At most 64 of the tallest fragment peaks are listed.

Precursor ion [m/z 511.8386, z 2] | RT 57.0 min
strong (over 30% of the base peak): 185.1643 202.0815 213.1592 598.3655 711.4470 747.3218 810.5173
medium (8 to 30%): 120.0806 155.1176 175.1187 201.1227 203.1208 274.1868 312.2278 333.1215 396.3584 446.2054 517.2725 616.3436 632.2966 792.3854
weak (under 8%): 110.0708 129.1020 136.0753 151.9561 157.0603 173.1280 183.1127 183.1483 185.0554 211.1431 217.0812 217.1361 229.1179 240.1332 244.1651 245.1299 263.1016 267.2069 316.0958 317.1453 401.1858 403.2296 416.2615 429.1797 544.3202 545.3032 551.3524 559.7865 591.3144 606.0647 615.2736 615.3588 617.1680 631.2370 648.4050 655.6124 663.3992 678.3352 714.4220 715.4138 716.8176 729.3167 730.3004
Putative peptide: VLVLPIVNR
P(correct): 90%
Modifications: none | Monoisotopic mass: 1021.6648 Da | Intensity explained: 39% | Organism: Schistosoma mansoni | Residues whose order the peaks leave open: V1-L2, P5-N8
Explained peaks: {"y1": 175.1187, "a2": 185.1643, "b2": 213.1592, "b3": 312.2278, "y5": 598.3655, "y6": 711.4470, "y7": 810.5173}
Probably mixed in: SNMIIDLDDNEVR, charge 3, m/z 511.91; its peaks: b2 202.0815, y2 274.1868, b3 333.1215, y3 403.2296, b4 446.2054, y4 517.2725, y5 632.2966, y6 747.3218

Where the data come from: The sample analysed here came from Schistosoma mansoni. Recorded for this sample: material: esophageal fragment of adult worm; time: adult, 45 days after mouse infection. The digestion used trypsin. Instrument | Q Exactive HF.